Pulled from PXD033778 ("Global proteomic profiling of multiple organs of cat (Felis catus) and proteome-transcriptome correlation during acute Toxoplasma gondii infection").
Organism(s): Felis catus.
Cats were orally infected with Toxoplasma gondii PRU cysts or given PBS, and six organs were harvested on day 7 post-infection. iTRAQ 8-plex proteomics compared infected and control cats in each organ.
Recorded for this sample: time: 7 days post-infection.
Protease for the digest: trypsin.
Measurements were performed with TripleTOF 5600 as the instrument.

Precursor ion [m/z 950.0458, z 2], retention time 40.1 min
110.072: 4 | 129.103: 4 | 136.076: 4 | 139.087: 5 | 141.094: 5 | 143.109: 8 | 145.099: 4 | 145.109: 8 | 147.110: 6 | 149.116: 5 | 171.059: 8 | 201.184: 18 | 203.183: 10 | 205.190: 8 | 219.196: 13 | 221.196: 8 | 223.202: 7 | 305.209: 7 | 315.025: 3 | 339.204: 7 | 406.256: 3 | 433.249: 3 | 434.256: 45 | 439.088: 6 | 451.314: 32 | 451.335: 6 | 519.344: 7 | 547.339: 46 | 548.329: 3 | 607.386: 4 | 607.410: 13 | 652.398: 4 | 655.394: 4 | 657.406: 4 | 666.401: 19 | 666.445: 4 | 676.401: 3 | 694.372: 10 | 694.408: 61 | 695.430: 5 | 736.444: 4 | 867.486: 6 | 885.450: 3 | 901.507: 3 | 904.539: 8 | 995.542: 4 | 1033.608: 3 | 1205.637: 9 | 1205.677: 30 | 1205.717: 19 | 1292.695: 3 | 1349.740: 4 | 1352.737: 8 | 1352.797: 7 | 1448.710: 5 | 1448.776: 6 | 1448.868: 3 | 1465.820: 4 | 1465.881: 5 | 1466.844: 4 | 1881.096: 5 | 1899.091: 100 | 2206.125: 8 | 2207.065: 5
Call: [iTRAQ8plex]-ELFPIQMEGVK[iTRAQ8plex]
Estimated confidence: secure
Next best: none found
Molecular formula: C73[13C]14H143N19[15N]2O23S | Calculated monoisotopic mass: 1898.0797 Da | Error: -1.4 ppm | Explained intensity: 45% | Cleavages seen: 8 of 10 | Protein's organism: Felis catus | Precursor neutral mass: 1898.077 Da | Order not fixed by the main ion series: P4-I5, G9-V10
Fragment ions: [(694.408, "b3"), (547.339, "b2"), (434.256, "b1"), (451.314, "y1"), (1205.677, "y8"), (666.401, "a3"), (607.410, "y3"), (904.539, "b5"), (1352.737, "y9"), (305.209, "intact tag"), (519.344, "a2"), (867.486, "y5"), (1448.776, "b10"), (736.444, "y4"), (1465.820, "y10"), (995.542, "y6"), (1292.695, "b8"), (676.401, "b3-H2O"), (406.256, "a1")]